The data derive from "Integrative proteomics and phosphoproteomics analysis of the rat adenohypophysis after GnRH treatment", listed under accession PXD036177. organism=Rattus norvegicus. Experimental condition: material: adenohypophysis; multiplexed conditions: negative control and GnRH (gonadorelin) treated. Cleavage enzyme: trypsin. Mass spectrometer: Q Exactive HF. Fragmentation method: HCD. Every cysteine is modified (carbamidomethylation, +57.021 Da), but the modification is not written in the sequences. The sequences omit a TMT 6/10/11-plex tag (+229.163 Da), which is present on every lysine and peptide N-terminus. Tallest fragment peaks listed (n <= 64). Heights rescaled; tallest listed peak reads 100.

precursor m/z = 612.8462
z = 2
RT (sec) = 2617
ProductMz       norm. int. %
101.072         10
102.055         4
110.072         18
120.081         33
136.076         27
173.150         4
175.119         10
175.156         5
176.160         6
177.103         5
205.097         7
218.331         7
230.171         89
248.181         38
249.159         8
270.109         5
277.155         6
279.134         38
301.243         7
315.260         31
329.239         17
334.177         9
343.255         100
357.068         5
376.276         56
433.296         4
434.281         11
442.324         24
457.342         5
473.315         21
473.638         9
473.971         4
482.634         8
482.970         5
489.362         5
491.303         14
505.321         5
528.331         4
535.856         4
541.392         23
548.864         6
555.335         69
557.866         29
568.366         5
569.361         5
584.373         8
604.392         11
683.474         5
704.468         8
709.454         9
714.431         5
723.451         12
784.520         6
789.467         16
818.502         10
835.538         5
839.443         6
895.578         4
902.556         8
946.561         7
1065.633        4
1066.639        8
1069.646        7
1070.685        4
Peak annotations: y2 = 279.134, b1 = 343.255, b2 = 442.324, b3 = 541.392, b5 = 818.502, b6 = 946.561, a1 = 315.260, imm Q = 101.072, imm Y = 136.076, whole tag = 230.171
Likeliest peptide: IVVYNQPY - 98%
Modifications: only the fixed ones | Chemical formula: C56[13C]4H90N11[15N]O15 | Monoisotopic mass: 1223.6753 Da | Share of listed intensity explained: 38% | Cleavage: one end was not made by the enzyme